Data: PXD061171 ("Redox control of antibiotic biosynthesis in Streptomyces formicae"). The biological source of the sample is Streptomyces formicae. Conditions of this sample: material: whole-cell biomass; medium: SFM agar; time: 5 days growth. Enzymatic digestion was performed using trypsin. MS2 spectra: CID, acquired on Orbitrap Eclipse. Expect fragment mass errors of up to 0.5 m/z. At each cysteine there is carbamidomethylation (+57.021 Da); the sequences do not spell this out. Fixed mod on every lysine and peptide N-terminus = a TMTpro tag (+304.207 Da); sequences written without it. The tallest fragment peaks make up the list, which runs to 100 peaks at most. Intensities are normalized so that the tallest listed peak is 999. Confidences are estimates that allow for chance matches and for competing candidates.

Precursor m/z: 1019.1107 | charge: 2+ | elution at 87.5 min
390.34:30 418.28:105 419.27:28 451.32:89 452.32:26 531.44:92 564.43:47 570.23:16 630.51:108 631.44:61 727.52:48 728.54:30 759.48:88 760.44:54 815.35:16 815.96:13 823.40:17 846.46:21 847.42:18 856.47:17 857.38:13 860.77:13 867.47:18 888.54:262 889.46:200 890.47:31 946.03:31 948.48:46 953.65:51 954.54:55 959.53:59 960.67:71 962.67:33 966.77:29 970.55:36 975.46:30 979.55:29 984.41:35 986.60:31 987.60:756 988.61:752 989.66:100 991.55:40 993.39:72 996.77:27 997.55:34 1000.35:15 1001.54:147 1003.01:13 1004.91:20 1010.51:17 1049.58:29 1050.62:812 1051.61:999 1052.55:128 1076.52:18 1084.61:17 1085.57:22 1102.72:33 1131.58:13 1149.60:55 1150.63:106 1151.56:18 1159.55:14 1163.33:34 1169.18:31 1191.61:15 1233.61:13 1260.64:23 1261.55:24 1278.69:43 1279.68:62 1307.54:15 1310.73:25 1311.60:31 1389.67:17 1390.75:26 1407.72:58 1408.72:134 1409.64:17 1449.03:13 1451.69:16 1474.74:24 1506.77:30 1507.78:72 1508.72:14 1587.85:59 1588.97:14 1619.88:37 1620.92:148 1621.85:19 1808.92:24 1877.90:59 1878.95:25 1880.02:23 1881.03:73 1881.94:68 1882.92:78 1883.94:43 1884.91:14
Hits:
#1 ILVEEVPPEYIK: very strong
Mods: only the fixed ones; Monoisotopic mass: 2036.2055 Da; Backbone bonds with an ion: 11 of 11; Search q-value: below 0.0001; Source protein: Circadian input-output histidine kinase CikA (KY5_2675, A0A291Q895); Location: 851-862; Measured neutral mass: 2036.207 Da; Stretches of unproven order: none
Fragment annotation: 451.32 y(1); 564.43 y(2); 727.52 y(3); 856.47 y(4); 953.65 y(5); 1050.62 y(6); 1149.60 y(7); 1278.69 y(8); 1407.72 y(9); 1506.77 y(10); 1619.88 y(11); 418.28 b(1); 531.44 b(2); 630.51 b(3); 759.48 b(4); 888.54 b(5); 987.60 b(6); 1310.73 b(9); 1260.64 y(8)-18; 1390.75 y(9)-17; 390.34 a(1); 419.27 b(1) 13C; 452.32 y(1) 13C; 728.54 y(3) 13C; 760.44 b(4) 13C